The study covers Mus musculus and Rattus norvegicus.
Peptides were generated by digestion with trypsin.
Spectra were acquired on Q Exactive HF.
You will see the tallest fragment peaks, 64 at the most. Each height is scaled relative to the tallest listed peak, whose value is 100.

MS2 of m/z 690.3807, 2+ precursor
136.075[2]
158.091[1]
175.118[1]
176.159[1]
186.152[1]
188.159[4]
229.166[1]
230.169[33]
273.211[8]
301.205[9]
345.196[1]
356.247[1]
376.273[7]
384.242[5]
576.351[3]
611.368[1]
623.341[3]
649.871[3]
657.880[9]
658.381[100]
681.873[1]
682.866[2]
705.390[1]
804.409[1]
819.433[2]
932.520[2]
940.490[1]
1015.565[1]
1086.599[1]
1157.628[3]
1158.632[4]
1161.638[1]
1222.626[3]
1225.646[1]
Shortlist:
#1 [TMT6plex]-AM[Oxidation]LNEAEK[TMT6plex] (prob. 99%)
Precursor mass error: -4.6 ppm | Bonds covered: 6 of 7 | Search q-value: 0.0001 | Neutral mass: 1378.747 Da
Explained peaks: 230.169 tag ion, 273.211 a1, 301.205 b1, 376.273 y1, 384.242 b2-CH4SO, 576.351 y3, 611.368 b4-CH4SO, 658.381 parent-CH4SO++, 681.873 parent-NH3++, 705.390 y4, 804.409 b5, 819.433 y5, 932.520 y6, 940.490 b7-CH4SO